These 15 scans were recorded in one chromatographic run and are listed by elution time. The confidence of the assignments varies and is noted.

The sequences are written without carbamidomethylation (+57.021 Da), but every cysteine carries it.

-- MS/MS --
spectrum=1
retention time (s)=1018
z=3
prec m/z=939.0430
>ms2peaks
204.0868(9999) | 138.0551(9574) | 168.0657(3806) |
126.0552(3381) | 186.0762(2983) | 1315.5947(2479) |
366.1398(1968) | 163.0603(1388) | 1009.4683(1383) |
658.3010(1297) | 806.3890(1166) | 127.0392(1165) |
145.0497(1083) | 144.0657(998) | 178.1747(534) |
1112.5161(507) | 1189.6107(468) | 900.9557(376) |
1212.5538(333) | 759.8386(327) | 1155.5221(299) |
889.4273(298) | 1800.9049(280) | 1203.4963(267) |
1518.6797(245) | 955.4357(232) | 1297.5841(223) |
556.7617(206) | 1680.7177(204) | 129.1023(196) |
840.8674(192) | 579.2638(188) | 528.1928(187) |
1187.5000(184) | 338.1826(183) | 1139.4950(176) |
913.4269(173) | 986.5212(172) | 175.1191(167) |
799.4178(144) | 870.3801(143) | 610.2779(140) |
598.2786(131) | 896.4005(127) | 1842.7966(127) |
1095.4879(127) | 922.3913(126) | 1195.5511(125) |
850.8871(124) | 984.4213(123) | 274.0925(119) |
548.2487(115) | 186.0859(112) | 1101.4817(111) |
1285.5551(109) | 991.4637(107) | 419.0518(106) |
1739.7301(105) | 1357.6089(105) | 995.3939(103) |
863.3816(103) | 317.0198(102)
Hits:
  KN(HexNAc2Hex8)ASNMEYR - fairly confident, 90%
Precursor mass error: +6.3 ppm; Bonds covered: 4 of 8; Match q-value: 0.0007; Residues whose order the peaks leave open: A3-E7
Assigned peaks: 175.1191 is y1+ +R, 338.1826 is y2+ +Y, 870.3801 is y7+, 984.4213 is y8+ +N, 138.0551 is HexNAc fragment oxonium, 144.0657 is HexNAc fragment oxonium, 168.0657 is HexNAc-2H2O oxonium, 186.0762 is HexNAc-H2O oxonium, 204.0868 is HexNAc oxonium, 366.1398 is HexHexNAc oxonium, 528.1928 is Hex2HexNAc oxonium, 556.7617 is Y0++, 658.3010 is Y1++, 759.8386 is Y2++, 840.8674 is Y3++, 1112.5161 is Y0+, 1315.5947 is Y1+, 1518.6797 is Y2+, 1680.7177 is Y3+, 1842.7966 is Y4+, 186.0859 is NA internal

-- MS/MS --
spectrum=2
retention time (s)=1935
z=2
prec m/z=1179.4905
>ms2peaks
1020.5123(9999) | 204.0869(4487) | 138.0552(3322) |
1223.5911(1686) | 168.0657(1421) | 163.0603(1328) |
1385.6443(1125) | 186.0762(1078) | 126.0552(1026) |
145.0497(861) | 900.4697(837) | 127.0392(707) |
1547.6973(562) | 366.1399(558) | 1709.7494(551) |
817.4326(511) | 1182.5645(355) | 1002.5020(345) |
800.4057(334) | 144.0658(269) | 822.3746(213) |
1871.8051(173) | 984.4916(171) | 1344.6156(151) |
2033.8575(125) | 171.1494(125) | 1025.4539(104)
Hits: no peptide assigned

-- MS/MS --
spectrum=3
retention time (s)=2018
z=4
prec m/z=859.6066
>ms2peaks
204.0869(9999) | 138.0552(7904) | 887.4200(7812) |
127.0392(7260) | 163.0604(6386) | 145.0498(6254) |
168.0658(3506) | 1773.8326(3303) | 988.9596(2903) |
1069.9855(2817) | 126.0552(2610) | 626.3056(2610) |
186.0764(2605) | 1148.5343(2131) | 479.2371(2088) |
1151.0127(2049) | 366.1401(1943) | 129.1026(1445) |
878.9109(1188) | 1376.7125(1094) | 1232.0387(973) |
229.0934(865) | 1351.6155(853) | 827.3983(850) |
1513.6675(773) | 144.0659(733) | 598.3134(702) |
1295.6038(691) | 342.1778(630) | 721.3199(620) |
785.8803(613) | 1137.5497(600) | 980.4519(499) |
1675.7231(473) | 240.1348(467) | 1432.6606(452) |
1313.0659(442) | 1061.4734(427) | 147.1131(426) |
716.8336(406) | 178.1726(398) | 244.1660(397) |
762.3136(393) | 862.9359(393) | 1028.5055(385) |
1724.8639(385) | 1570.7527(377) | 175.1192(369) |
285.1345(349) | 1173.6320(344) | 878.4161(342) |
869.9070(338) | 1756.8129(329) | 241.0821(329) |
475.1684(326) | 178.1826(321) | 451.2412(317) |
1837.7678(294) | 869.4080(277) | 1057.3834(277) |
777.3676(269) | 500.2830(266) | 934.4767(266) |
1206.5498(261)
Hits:
  NNIHFPGHN(HexNAc2Hex9)YTTR - fairly confident, 90%
Precursor mass error: +5.7 ppm; Bonds covered: 6 of 12; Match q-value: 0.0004; Protein match: P2X purinoceptor 7 (P2rx7, Q9Z1M0); Residues whose order the peaks leave open: P6-T11
Assigned peaks: 175.1192 is y1+ +R, 229.0934 is b2+ +NN, 342.1778 is b3+ +I, 479.2371 is b4+ +H, 626.3056 is b5+ +F, 1295.6038 is b11+, 451.2412 is a4+, 598.3134 is a5+, 138.0552 is HexNAc fragment oxonium, 144.0659 is HexNAc fragment oxonium, 168.0658 is HexNAc-2H2O oxonium, 186.0764 is HexNAc-H2O oxonium, 204.0869 is HexNAc oxonium, 366.1401 is HexHexNAc oxonium, 785.8803 is Y0++, 887.4200 is Y1++, 988.9596 is Y2++, 1069.9855 is Y3++, 1151.0127 is Y4++, 1232.0387 is Y5++, 1570.7527 is Y0+, 1773.8326 is Y1+, 285.1345 is HF internal

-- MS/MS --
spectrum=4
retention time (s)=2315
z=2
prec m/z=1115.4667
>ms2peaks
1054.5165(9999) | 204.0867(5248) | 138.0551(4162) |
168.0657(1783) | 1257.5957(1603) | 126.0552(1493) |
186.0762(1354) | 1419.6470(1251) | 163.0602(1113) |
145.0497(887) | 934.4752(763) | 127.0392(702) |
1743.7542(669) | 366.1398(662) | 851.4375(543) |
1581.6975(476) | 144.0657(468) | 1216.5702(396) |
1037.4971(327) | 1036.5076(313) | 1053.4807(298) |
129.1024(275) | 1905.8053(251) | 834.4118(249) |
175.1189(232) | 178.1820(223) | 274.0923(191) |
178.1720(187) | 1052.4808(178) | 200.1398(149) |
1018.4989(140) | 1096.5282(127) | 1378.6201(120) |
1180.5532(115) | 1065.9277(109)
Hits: none found

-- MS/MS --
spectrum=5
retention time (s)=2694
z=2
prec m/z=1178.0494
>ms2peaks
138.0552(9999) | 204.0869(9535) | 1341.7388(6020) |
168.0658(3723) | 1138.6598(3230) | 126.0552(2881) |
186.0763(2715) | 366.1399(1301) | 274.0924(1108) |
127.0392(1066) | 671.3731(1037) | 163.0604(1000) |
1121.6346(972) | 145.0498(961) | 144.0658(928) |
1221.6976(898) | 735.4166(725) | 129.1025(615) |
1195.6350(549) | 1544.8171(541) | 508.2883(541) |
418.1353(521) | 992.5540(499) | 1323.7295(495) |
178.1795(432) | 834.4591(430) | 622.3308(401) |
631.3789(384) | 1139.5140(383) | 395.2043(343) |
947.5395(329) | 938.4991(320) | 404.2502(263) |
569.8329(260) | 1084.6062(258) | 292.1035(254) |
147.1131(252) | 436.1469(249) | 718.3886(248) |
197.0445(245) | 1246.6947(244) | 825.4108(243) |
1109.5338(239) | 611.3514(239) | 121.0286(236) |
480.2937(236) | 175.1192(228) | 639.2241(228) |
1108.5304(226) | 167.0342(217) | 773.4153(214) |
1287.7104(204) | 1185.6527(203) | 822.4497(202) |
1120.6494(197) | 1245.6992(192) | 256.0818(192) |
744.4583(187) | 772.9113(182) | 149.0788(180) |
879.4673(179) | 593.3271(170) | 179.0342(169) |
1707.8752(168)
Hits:
  GVTHLNISGLK plus an N-glycan near 1216 Da; its composition is open - fairly confident, 90%
Assigned peaks: 147.1131 is y1+ +K, 404.2502 is y4+ +SGL, 631.3789 is y6+ +NI, 744.4583 is y7+ +L, 395.2043 is b4+, 508.2883 is b5+ +L, 622.3308 is b6+ +N, 735.4166 is b7+ +I, 822.4497 is b8+ +S, 879.4673 is b9+ +G, 992.5540 is b10+ +L, 718.3886 is b7-NH3+, 129.1025 is a2+, 480.2937 is a5+, 138.0552 is HexNAc fragment oxonium, 144.0658 is HexNAc fragment oxonium, 168.0658 is HexNAc-2H2O oxonium, 186.0763 is HexNAc-H2O oxonium, 204.0869 is HexNAc oxonium, 366.1399 is HexHexNAc oxonium, 569.8329 is Y0++, 671.3731 is Y1++, 772.9113 is Y2++, 1138.6598 is Y0+, 1341.7388 is Y1+, 1544.8171 is Y2+, 773.4153 is Y2++ iso1

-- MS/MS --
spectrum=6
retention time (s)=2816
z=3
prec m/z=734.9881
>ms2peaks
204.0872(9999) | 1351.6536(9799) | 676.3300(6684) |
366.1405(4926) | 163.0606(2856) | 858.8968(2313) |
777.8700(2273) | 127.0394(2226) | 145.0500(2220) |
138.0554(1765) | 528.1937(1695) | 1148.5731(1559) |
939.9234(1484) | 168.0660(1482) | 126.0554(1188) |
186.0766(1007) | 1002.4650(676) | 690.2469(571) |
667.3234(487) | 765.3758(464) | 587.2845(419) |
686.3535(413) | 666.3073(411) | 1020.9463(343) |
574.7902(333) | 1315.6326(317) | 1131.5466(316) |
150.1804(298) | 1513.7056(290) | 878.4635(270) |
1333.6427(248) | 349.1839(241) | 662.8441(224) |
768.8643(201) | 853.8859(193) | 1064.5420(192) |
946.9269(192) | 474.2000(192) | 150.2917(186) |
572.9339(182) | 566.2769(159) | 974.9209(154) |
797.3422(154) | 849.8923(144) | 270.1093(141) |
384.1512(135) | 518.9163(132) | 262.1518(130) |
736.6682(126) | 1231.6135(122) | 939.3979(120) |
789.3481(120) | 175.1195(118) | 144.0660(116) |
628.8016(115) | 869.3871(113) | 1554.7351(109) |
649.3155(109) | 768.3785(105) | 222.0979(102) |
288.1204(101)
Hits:
  GTEWLVN(HexNAc2Hex4)SSR - fairly confident, 90%
Precursor mass error: +4.6 ppm; Bonds covered: 7 of 9; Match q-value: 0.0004; Residues whose order the peaks leave open: G1-E3
Assigned peaks: 175.1195 is y1+ +R, 262.1518 is y2+ +S, 349.1839 is y3+ +S, 288.1204 is b3+ +GTE, 474.2000 is b4+ +W, 587.2845 is b5+ +L, 686.3535 is b6+ +V, 270.1093 is b3-H2O+, 138.0554 is HexNAc fragment oxonium, 144.0660 is HexNAc fragment oxonium, 168.0660 is HexNAc-2H2O oxonium, 186.0766 is HexNAc-H2O oxonium, 204.0872 is HexNAc oxonium, 366.1405 is HexHexNAc oxonium, 518.9163 is Y2+++, 528.1937 is Hex2HexNAc oxonium, 572.9339 is Y3+++, 574.7902 is Y0++, 676.3300 is Y1++, 777.8700 is Y2++, 858.8968 is Y3++, 939.9234 is Y4++, 1020.9463 is Y5++, 1148.5731 is Y0+, 1351.6536 is Y1+, 1554.7351 is Y2+

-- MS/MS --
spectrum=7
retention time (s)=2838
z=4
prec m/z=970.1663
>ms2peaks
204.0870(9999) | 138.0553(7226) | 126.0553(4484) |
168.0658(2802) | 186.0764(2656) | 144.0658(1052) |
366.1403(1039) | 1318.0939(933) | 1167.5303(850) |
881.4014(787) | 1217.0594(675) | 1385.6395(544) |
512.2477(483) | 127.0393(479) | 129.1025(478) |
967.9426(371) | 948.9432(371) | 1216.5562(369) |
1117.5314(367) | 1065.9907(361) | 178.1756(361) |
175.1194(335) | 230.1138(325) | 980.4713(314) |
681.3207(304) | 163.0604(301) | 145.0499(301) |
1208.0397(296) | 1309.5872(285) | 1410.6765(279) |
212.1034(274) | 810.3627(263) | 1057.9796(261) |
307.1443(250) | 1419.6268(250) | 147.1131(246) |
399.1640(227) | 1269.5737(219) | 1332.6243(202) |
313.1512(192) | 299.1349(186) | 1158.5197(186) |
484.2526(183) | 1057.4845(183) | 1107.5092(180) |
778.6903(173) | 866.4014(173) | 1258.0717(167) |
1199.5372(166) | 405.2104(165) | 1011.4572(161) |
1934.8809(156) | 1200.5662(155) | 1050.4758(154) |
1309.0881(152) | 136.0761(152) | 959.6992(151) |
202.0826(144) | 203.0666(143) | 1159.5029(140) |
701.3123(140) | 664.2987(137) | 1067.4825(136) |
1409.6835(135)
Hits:
  SDVPNTSPNSTSQHVAEFETER plus an N-glycan near 1445 Da; its composition is open, taking the precursor as the M+1 isotope peak - fairly confident, 90%
Assigned peaks: 175.1194 is y1+ +R, 405.2104 is y3+ +TE, 681.3207 is y5+ +FE, 810.3627 is y6+ +E, 881.4014 is y7+ +A, 980.4713 is y8+ +V, 1117.5314 is y9+ +H, 1332.6243 is y11+ +SQ, 866.4014 is y15++, 1065.9907 is y19++, 203.0666 is b2+ +SD, 701.3123 is b7+, 664.2987 is y5-NH3+, 1057.4845 is y19-NH3++, 138.0553 is HexNAc fragment oxonium, 144.0658 is HexNAc fragment oxonium, 168.0658 is HexNAc-2H2O oxonium, 186.0764 is HexNAc-H2O oxonium, 204.0870 is HexNAc oxonium, 366.1403 is HexHexNAc oxonium, 1216.5562 is Y0++, 1318.0939 is Y1++, 1419.6268 is Y2++, 202.0826 is NS internal, 212.1034 is PN internal, 299.1349 is SPN internal, 313.1512 is PNT internal, 1057.9796 is y19-NH3++ iso1, 1217.0594 is Y0++ iso1

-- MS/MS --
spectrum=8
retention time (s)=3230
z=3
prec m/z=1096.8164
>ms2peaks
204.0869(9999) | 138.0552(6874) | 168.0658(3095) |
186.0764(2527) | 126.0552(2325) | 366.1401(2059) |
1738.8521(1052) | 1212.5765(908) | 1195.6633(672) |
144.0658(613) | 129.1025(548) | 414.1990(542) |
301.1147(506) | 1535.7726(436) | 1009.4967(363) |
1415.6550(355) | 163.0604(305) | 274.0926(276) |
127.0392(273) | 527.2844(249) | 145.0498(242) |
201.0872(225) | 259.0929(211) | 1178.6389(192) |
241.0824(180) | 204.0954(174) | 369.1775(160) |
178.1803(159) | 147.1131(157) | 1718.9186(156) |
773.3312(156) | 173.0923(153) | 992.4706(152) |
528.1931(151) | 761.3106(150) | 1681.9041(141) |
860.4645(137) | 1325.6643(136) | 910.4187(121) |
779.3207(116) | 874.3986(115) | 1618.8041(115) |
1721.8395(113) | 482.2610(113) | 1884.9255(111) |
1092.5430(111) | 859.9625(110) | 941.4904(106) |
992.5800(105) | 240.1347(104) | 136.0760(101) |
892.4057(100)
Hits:
  DGQLLPSSNYSNIK plus an N-glycan near 1753 Da; its composition is open - fairly confident, 90%
Assigned peaks: 147.1131 is y1+ +K, 1009.4967 is y9+, 301.1147 is b3+ +DGQ, 414.1990 is b4+ +L, 527.2844 is b5+ +L, 129.1025 is y1-H2O+, 992.4706 is y9-NH3+, 138.0552 is HexNAc fragment oxonium, 144.0658 is HexNAc fragment oxonium, 168.0658 is HexNAc-2H2O oxonium, 186.0764 is HexNAc-H2O oxonium, 204.0869 is HexNAc oxonium, 366.1401 is HexHexNAc oxonium, 528.1931 is Hex2HexNAc oxonium, 1535.7726 is Y0+, 1738.8521 is Y1+, 1884.9255 is Y1+Fuc+, 136.0760 is Y immonium

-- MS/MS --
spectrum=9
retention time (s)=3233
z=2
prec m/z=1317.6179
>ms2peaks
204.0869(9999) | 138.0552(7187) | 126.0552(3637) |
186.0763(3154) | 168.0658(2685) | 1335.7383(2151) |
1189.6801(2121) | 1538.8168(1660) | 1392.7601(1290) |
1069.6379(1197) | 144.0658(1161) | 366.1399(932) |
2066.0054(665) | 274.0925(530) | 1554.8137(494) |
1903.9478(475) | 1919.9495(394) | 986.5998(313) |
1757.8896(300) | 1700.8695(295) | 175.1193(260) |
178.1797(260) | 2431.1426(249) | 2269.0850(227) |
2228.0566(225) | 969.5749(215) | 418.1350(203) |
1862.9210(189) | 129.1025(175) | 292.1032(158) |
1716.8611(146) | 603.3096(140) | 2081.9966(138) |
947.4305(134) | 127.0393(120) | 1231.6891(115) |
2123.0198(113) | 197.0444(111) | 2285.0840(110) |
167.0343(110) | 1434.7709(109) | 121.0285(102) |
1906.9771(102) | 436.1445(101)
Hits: unidentified

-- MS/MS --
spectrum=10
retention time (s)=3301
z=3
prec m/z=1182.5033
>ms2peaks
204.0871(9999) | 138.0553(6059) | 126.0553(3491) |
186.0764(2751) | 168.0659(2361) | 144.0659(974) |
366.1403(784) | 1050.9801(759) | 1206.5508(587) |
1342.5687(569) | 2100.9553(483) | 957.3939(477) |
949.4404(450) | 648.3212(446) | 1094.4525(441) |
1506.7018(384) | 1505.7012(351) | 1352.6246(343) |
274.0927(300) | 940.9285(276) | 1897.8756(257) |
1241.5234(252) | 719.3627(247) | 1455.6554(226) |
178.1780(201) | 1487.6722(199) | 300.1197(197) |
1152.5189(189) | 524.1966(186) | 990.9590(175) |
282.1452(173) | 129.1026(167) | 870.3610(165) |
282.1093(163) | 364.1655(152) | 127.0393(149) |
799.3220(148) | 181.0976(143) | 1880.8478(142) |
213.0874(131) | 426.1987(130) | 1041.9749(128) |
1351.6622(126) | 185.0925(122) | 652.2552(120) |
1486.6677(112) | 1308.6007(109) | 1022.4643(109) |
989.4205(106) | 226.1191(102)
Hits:
  GNGTLITFHSAFQCCGK plus an N-glycan near 1648 Da; its composition is open - fairly confident, 90%
Assigned peaks: 364.1655 is y3+ +CGK, 524.1966 is y4+ +C, 652.2552 is y5+ +Q, 799.3220 is y6+ +F, 870.3610 is y7+ +A, 957.3939 is y8+ +S, 1094.4525 is y9+ +H, 1241.5234 is y10+ +F, 1342.5687 is y11+ +T, 1455.6554 is y12+ +I, 129.1026 is y1-H2O+, 426.1987 is b5-NH3+, 138.0553 is HexNAc fragment oxonium, 144.0659 is HexNAc fragment oxonium, 168.0659 is HexNAc-2H2O oxonium, 186.0764 is HexNAc-H2O oxonium, 204.0871 is HexNAc oxonium, 366.1403 is HexHexNAc oxonium, 949.4404 is Y0++, 1050.9801 is Y1++, 1152.5189 is Y2++, 1897.8756 is Y0+, 2100.9553 is Y1+

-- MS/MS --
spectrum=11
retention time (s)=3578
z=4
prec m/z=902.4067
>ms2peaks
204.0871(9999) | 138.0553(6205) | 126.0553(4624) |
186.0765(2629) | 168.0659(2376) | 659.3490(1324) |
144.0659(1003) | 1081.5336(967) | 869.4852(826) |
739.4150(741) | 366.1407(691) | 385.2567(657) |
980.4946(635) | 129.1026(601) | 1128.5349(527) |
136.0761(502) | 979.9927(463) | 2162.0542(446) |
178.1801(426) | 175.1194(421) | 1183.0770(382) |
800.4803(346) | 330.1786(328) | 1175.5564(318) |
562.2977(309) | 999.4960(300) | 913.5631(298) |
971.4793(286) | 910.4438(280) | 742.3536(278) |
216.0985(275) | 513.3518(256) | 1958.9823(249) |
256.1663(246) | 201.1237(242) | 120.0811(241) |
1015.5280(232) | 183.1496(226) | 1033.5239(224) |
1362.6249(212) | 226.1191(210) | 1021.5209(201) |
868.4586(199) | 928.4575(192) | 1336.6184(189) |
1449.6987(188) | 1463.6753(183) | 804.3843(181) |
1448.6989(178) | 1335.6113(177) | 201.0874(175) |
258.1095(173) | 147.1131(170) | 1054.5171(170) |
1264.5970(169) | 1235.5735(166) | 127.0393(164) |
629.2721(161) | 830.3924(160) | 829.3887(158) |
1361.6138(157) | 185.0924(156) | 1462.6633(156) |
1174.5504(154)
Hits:
  GEGN(HexNAc5Hex3Fuc1)ETNNMVITWKPLR - fairly confident, 90%
Precursor mass error: +4.6 ppm; Bonds covered: 5 of 16; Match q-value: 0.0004; Residues whose order the peaks leave open: G1-V10, T12-W13, P15-L16
Assigned peaks: 175.1194 is y1+ +R, 385.2567 is y3+ +PL, 513.3518 is y4+ +K, 800.4803 is y6+ +TW, 913.5631 is y7+ +I, 216.0985 is a3+, 138.0553 is HexNAc fragment oxonium, 144.0659 is HexNAc fragment oxonium, 168.0659 is HexNAc-2H2O oxonium, 186.0765 is HexNAc-H2O oxonium, 204.0871 is HexNAc oxonium, 366.1407 is HexHexNAc oxonium, 979.9927 is Y0++, 1081.5336 is Y1++, 1183.0770 is Y2++, 1958.9823 is Y0+, 2162.0542 is Y1+, 980.4946 is Y0++ iso1

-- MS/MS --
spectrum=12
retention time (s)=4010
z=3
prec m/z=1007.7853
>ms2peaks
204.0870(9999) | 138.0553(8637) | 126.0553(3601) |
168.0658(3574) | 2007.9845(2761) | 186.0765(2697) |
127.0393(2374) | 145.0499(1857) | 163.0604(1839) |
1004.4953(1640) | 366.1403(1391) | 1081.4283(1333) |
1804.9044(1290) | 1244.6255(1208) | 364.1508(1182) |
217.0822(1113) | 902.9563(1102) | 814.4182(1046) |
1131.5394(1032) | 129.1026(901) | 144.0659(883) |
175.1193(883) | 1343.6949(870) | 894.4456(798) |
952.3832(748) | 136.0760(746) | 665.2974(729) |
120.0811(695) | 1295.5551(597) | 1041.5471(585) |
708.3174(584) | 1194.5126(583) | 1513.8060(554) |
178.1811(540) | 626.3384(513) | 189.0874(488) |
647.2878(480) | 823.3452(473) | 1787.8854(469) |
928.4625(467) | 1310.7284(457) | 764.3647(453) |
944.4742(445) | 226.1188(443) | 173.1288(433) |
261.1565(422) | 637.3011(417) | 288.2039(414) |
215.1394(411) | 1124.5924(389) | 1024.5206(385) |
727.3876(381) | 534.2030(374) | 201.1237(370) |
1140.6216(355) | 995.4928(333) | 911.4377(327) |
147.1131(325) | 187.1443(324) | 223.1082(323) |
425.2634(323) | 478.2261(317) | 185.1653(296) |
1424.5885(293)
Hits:
  SEFMGLVLN(HexNAc2Hex5)STSNHLR - fairly confident, 90%
Precursor mass error: +5.8 ppm; Bonds covered: 12 of 15; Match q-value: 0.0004; Protein match: CUB and sushi domain-containing protein 1 (Csmd1, Q923L3); Residues whose order the peaks leave open: S1-E2, G5-L6, S12-N13
Assigned peaks: 175.1193 is y1+ +R, 288.2039 is y2+ +L, 425.2634 is y3+ +H, 626.3384 is y5+ +SN, 727.3876 is y6+ +T, 814.4182 is y7+ +S, 928.4625 is y8+ +N, 1041.5471 is y9+ +L, 1140.6216 is y10+ +V, 1310.7284 is y12+ +GL, 217.0822 is b2+ +SE, 364.1508 is b3+ +F, 665.2974 is b6+ +MGL, 764.3647 is b7+ +V, 911.4377 is y8-NH3+, 1024.5206 is y9-NH3+, 534.2030 is b5-H2O+, 647.2878 is b6-H2O+, 189.0874 is a2+, 637.3011 is a6+, 138.0553 is HexNAc fragment oxonium, 144.0659 is HexNAc fragment oxonium, 168.0658 is HexNAc-2H2O oxonium, 186.0765 is HexNAc-H2O oxonium, 204.0870 is HexNAc oxonium, 366.1403 is HexHexNAc oxonium, 902.9563 is Y0++, 1004.4953 is Y1++, 1804.9044 is Y0+, 2007.9845 is Y1+, 120.0811 is F immonium

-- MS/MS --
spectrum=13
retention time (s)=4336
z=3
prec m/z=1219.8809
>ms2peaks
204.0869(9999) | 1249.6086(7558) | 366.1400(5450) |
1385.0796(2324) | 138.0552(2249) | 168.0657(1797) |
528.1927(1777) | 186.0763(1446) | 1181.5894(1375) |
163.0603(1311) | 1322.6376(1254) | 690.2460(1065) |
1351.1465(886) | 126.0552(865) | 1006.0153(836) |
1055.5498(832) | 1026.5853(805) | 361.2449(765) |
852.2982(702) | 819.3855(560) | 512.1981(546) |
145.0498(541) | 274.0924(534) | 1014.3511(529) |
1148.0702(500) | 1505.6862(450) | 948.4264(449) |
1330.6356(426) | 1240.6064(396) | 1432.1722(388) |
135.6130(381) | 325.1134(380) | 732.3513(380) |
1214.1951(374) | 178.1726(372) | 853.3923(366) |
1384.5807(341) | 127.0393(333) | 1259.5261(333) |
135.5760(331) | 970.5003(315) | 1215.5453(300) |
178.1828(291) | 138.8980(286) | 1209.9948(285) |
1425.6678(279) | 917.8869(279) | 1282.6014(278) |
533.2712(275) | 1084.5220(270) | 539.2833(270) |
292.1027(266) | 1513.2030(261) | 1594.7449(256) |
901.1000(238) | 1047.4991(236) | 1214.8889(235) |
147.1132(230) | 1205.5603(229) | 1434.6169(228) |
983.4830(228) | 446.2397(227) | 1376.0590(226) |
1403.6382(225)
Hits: unidentified

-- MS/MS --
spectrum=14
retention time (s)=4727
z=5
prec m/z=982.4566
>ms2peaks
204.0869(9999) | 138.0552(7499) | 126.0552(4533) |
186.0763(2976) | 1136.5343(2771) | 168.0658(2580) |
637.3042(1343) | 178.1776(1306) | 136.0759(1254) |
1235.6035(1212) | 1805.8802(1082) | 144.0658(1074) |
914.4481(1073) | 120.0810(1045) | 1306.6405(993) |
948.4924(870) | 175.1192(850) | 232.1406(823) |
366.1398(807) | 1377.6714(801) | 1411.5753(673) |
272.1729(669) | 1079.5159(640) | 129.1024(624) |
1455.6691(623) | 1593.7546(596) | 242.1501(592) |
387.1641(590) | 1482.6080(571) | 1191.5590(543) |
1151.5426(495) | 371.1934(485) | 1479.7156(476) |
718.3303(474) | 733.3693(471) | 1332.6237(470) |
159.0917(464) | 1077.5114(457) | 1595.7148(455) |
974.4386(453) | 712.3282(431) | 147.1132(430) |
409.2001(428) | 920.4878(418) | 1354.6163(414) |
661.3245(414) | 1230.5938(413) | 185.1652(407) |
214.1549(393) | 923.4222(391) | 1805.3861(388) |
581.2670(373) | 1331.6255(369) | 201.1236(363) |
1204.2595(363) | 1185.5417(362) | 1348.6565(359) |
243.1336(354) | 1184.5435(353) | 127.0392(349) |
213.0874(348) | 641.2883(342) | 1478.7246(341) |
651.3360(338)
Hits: unknown

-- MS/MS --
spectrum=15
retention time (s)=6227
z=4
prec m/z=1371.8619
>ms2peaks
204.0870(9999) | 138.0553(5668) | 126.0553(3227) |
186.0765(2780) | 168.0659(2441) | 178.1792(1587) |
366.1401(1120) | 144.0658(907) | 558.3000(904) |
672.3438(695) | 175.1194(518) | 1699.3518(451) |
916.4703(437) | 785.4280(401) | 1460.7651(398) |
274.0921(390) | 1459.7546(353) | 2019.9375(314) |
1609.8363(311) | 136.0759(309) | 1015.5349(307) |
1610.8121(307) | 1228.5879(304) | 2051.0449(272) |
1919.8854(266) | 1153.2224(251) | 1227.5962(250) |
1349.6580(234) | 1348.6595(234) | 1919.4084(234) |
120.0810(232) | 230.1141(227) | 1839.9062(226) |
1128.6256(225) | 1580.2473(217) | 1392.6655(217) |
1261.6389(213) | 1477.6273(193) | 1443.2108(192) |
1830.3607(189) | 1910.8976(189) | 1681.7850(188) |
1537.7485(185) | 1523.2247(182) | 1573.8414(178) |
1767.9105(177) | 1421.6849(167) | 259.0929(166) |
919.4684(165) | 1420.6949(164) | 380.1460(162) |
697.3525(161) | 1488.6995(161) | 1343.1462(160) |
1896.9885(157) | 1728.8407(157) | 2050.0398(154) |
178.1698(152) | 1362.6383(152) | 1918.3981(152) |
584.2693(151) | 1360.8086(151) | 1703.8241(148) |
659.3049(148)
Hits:
  TYDPSINCTVEEMTEAVEGHITTEIVMLNPANTR plus an N-glycan near 1648 Da; its composition is open, taking the precursor as the M+1 isotope peak - fairly confident, 90%
Assigned peaks: 175.1194 is y1+ +R, 558.3000 is y5+, 672.3438 is y6+ +N, 785.4280 is y7+ +L, 916.4703 is y8+ +M, 1015.5349 is y9+ +V, 1128.6256 is y10+ +I, 1459.7546 is y13+ +TTE, 1343.1462 is y24++, 1443.2108 is y26++ +TV, 1523.2247 is y27++ +C, 1580.2473 is y28++ +N, 1728.8407 is y31++ +PSI, 380.1460 is b3+ +TYD, 659.3049 is b6-H2O+, 138.0553 is HexNAc fragment oxonium, 144.0658 is HexNAc fragment oxonium, 168.0659 is HexNAc-2H2O oxonium, 186.0765 is HexNAc-H2O oxonium, 204.0870 is HexNAc oxonium, 366.1401 is HexHexNAc oxonium, 1918.3981 is Y0++, 2019.9375 is Y1++, 259.0929 is EE internal, 136.0759 is Y immonium, 1460.7651 is y13+ iso1

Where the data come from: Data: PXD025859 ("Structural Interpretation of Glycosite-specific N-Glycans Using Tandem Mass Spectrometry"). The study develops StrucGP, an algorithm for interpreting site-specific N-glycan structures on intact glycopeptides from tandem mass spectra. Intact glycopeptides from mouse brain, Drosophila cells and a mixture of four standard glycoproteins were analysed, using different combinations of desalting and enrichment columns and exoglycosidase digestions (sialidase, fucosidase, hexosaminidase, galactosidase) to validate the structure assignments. Recorded for this sample: organism: Mus musculus; material: brain; treatment: untreated; extract: MAX glycopeptide enrichment. enzyme=trypsin. Acquisition: HCD on Orbitrap Fusion Lumos.